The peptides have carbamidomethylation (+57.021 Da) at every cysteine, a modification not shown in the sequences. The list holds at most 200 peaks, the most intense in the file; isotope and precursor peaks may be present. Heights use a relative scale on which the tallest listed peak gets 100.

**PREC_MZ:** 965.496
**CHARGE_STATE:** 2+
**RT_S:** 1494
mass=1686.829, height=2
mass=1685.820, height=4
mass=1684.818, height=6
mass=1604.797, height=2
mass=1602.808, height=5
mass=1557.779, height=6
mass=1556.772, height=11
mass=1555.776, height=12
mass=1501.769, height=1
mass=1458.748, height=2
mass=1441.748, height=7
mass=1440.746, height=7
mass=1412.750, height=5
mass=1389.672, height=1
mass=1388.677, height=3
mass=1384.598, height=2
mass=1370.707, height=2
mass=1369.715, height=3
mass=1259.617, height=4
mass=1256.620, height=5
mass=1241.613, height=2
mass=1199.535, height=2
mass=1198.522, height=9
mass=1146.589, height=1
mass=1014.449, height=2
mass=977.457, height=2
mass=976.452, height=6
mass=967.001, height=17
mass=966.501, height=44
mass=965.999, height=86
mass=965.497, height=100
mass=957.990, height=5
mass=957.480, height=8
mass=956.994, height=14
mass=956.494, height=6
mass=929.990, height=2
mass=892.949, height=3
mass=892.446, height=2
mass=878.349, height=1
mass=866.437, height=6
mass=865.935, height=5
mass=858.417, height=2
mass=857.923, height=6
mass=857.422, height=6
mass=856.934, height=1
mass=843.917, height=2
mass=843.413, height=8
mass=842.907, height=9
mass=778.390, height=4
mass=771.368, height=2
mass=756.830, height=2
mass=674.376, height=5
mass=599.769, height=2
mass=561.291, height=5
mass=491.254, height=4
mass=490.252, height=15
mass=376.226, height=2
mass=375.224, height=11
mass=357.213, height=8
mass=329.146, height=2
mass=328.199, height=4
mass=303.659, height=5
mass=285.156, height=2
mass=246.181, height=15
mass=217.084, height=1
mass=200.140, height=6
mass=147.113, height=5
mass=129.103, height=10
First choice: AKQTLENERGELAN[+0.9840]EVK - 0.99
Mods: deamidation on N14
Calculated mass: 1928.9803 Da
Share of listed intensity explained: 89%
Backbone bonds with an ion: 12 of 16
Protein: Myosin-9 (MYH9, P35579)
Location: 1218-1234
Measured neutral mass: 1928.977 Da
Annotated peaks: 129.103 = y1-H2O, 147.113 = y1, 200.140 = b2, 246.181 = y2, 328.199 = b3, 357.213 = y3-H2O, 375.224 = y3, 376.226 = y3 isotope, 490.252 = y4, 491.254 = y4 isotope, 561.291 = y5, 674.376 = y6, 778.390 = b14 2+, 842.907 = b15 2+, 843.413 = b15 2+ isotope, 843.917 = b15 2+ 2nd isotope, 856.934 = y15-H2O 2+, 857.422 = y15-NH3 2+, 857.923 = y15-NH3 2+ isotope, 858.417 = y15-NH3 2+ 2nd isotope, 865.935 = y15 2+, 866.437 = y15 2+ isotope, 892.446 = b16 2+, 892.949 = b16 2+ isotope, 929.990 = y16 2+, 956.494 = precursor-H2O 2+, 956.994 = precursor-NH3 2+, 965.497 = precursor 2+, 965.999 = precursor 2+ isotope, 966.501 = precursor 2+ 2nd isotope, 967.001 = precursor 2+ 3rd isotope, 1241.613 = y11-H2O, 1256.620 = b11, 1259.617 = y11, 1369.715 = b12, 1370.707 = b12 isotope, 1388.677 = y12, 1389.672 = y12 isotope, 1412.750 = a13, 1440.746 = b13, 1441.748 = b13 isotope, 1501.769 = y13, 1555.776 = b14, 1556.772 = b14 isotope, 1557.779 = b14 2nd isotope, 1602.808 = y14, 1684.818 = b15, 1685.820 = b15 isotope, 1686.829 = b15 2nd isotope

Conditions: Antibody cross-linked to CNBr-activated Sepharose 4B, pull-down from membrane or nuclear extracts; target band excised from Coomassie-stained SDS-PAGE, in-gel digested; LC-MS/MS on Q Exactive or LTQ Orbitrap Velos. The peptides come from proteins digested with trypsin. For these spectra the fragmentation method was HCD.